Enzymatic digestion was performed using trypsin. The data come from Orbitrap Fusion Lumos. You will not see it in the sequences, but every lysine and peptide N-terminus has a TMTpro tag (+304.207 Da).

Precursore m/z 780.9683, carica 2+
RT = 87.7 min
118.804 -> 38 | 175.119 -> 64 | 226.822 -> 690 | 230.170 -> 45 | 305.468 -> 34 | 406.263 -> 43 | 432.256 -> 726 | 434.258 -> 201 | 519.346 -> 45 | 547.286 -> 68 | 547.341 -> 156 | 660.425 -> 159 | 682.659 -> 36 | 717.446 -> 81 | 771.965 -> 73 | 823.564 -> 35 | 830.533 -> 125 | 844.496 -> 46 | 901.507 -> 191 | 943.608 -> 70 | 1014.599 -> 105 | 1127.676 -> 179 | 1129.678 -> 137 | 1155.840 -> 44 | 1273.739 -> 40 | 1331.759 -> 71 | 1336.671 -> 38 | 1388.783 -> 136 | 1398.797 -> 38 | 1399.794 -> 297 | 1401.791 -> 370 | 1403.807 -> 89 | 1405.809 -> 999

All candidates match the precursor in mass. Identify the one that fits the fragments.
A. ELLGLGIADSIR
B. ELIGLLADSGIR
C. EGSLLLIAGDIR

Candidate B.

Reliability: near certain
Peak assignments: 175.119 (y1), 406.263 (a1), 432.256 (y4), 434.258 (b1), 519.346 (a2), 547.286 (y5), 547.341 (b2), 660.425 (b3), 717.446 (b4), 771.965 (p-H2O^2+), 830.533 (b5), 844.496 (y8), 901.507 (y9), 943.608 (b6), 1014.599 (y10), 1127.676 (y11), 1129.678 (b8), 1273.739 (b10)